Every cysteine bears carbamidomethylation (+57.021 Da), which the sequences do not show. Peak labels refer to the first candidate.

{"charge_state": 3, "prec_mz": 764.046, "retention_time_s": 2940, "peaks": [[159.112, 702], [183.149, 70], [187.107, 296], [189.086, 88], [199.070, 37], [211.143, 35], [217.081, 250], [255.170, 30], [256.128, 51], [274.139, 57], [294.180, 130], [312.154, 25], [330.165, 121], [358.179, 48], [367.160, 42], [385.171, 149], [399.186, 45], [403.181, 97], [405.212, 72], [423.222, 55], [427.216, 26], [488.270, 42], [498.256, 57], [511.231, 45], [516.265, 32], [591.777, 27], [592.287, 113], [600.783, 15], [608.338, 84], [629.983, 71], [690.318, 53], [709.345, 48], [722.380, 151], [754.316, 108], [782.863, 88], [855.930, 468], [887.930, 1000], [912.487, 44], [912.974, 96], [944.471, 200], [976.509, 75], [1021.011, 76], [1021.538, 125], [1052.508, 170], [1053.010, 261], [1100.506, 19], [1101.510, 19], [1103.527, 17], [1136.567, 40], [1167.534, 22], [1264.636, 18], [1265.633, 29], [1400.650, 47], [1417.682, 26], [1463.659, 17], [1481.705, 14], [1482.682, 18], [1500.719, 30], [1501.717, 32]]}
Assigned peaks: y2 +FK (294.180) | y3 +E (423.222) | y5 +GK (608.338) | y6 +N (722.380) | y8 +WL (1021.538) | y9 +D (1136.567) | y10 +Q (1264.636) | y11 +H(+15.99) (1417.682) | y11^2 (709.345) | y12^2 +M(+15.99) (782.863) | y14^2 +PI (887.930) | y15^2 +L (944.471) | y17^2 +SE (1052.508) | b2 +SV (187.107) | b3 +S (274.139) | b4 +E (403.181) | b5 +L (516.265) | y3-18 (405.212) | y11-17 (1400.650) | y12-64 (1500.719) | y14-64^2 (855.930) | b3-18 (256.128) | b4-18 (385.171) | b5-18 (498.256) | a2 (159.112) | a5 (488.270) | internal LP-28 (183.149) | internal SE-28 (189.086) | internal SE-18 (199.070) | internal LP (211.143) | internal SE (217.081) | internal SEL-18 (312.154) | internal SEL (330.165) | internal PIM(+15.99) (358.179) | internal SELP (427.216) | internal PIM(+15.99)H(+15.99) (511.231) | internal PIM(+15.99)H(+15.99)QD (754.316) | y17^2+i (1053.010) | y12-64+i (1501.717)
Best candidate: SVSELPIM(+15.99)H(+15.99)QDWLNGKEFK
Assignment confidence: 90%
Modified residues: oxidation on M8 and oxidation on H9
Calculated mass: 2289.1100 Da
Intensity explained: 86%
Backbone bonds with an ion: 13 of 18
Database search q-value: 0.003
Observed mass: 2289.116 Da
Stretches of unproven order: S1-V2, P6-I7, W12-L13, G15-K16, F18-K19

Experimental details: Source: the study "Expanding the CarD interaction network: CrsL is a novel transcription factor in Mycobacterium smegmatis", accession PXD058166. The sample is from Mycolicibacterium smegmatis. Sample conditions: material: cells; genotype: ApeB-FLAG; treatment: anhydrotetracycline induction; dose: 10 ng/mL anhydrotetracycline; time: stationary phase (24 h); medium: Middlebrook 7H9 with 0.2% glycerol and 0.05% Tween 80; extract: anti-FLAG immunoprecipitation eluate. Digestion was done with trypsin. Fragment spectra were generated by HCD and measured on Orbitrap Fusion Lumos.